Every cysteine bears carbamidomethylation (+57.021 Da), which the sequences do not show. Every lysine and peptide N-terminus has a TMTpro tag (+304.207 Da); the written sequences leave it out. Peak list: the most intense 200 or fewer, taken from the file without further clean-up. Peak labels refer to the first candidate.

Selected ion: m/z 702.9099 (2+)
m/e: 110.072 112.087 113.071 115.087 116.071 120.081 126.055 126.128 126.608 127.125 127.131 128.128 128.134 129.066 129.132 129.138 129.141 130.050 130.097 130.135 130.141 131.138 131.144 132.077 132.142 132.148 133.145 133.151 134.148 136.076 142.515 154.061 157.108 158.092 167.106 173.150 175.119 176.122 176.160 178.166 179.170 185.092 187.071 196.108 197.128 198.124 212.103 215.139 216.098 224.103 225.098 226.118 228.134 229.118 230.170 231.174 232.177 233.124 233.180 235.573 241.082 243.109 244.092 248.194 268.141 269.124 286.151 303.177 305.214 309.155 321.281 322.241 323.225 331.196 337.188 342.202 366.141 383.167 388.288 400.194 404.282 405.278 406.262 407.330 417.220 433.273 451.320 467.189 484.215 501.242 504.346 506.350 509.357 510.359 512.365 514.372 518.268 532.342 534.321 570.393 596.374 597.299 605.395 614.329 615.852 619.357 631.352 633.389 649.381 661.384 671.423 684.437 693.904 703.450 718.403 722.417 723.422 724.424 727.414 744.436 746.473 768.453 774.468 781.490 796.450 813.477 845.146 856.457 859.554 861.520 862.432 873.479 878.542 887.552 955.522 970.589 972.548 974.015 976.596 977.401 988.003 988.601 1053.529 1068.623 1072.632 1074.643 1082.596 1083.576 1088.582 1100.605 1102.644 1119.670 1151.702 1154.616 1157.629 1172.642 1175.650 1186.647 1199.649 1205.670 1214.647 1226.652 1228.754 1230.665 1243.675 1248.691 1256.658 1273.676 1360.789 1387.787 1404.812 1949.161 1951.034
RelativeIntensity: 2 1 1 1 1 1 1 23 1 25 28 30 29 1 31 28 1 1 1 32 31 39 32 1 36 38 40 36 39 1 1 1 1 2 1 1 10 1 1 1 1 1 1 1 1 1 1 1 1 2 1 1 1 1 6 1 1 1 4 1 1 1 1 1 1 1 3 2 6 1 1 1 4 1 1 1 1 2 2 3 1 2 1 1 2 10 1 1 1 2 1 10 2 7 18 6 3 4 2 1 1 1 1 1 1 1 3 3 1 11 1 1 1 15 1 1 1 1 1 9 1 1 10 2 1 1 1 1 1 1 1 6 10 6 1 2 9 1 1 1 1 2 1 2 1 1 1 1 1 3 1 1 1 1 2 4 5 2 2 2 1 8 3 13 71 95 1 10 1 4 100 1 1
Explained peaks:
ion	m/z
p	1404.812
tag reporter	133.145
tag reporter	134.148
tag reporter	131.138
tag reporter	132.148
tag reporter	132.142
tag reporter	133.151
tag reporter	131.144
tag reporter	130.135
tag reporter	129.132
tag reporter	130.141
tag reporter	128.128
tag reporter	128.134
tag reporter	127.131
tag reporter	129.138
tag reporter	127.125
tag reporter	126.128
b3	661.384
y1	175.119
b4	774.468
b1	433.273
y6	744.436
y8	972.548
whole tag	305.214
y7	873.479
b5	887.552
b2	532.342
y3-NH3	400.194
a3	633.389
y4	518.268
y2-NH3	286.151
y5	631.352
a1	405.278
b6-H2O	970.589
b6	988.601
y2	303.177
y3	417.220
y4-NH3	501.242
y1-NH3	158.092
Imm-R-NH3	112.087
p-H2O++	693.904
b7	1102.644
y6-NH3	727.414
a2	504.346
a7	1074.643
a4	746.473
y5-NH3	614.329
int. VEL	342.202
tag reporter	129.141
y1-H2O	157.108
a5	859.554
y7-NH3	856.457
y1 M+1	176.122
y8-NH3	955.522
Candidate: QVELLTNQR
Posterior probability: 99%
Formula: C54[13C]7H106N16[15N]2O19
Monoisotopic mass: 1403.8057 Da
Precursor mass error: -0.3 ppm
Intensity explained: 66%
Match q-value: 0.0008
Protein match: Desmin (DES, A0A9F2KTA2)
Position in protein: 154-162
Taxon: Python bivittatus
Measured neutral mass: 1403.805 Da
Residues whose order the peaks leave open: none

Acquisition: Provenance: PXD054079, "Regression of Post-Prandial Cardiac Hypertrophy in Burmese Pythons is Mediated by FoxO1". The biological source of the sample is Python bivittatus. The sample: material: heart ventricle tissue; mixed: pooled feeding timepoints (TMT multiplex). Digestion: trypsin. Instrument of acquisition: Q Exactive HF-X. Where isotope peaks gave a fragment's charge, it was converted to its singly charged m/z.